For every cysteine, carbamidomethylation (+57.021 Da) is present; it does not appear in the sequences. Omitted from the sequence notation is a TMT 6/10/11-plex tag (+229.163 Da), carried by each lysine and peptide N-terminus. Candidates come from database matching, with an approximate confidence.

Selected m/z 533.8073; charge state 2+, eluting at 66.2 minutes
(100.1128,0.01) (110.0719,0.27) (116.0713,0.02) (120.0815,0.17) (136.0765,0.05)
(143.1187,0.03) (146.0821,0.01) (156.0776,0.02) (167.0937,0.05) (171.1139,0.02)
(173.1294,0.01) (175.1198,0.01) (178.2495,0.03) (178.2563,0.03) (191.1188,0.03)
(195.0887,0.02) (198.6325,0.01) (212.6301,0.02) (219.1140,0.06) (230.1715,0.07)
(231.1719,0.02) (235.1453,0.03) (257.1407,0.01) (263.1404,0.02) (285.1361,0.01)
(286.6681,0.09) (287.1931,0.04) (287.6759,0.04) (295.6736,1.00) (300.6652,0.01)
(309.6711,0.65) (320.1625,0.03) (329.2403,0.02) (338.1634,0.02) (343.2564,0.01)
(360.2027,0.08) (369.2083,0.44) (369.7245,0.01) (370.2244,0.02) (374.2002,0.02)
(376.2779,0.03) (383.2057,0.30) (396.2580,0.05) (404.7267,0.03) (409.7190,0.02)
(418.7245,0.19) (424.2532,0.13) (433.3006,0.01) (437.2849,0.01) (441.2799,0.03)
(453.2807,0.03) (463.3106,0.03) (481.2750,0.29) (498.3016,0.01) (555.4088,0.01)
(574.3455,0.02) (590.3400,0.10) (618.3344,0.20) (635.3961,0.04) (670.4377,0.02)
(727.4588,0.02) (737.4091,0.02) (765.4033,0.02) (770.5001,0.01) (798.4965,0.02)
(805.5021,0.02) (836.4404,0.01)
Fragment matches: 309.67 b4++, 383.21 b5++, 481.28 b3, 110.07 imm(H), 618.33 b4, 418.72 b6++, 120.08 imm(F), 424.25 b2, 590.34 a4, 230.17 intact tag, 219.11 int. FA, 167.09 int. HG-CO, 396.26 a2, 287.19 b1, 191.12 int. FA-CO, 143.12 int. AV-CO, 453.28 a3, 765.40 b5, 409.72 b6-H2O++, 374.20 b5-H2O++, 231.17 y2, 195.09 int. HG, 171.11 int. AV, 737.41 a5, 257.14 int. HF-CO, 836.44 b6, 285.14 int. HF, 300.67 b4-H2O++
Peptide call: GHGHFAVL (high, 95%)
Error: +7.3 ppm
Intensity explained: 55%
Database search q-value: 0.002
Species: Desulfitobacterium hafniense
Neutral mass: 1065.600 Da
Peptide ends: one end was not made by the enzyme
Order taken from the database: V7-L8

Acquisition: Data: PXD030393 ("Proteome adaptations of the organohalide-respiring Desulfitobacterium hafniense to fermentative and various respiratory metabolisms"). The sample material stems from Desulfitobacterium hafniense DCB-2. Experimental condition: strain: DCB-2; material: cells; extract: OFF-Gel peptide fraction; fraction: 10. Proteins were subjected to digestion with trypsin. These are HCD spectra acquired on Orbitrap Fusion Lumos.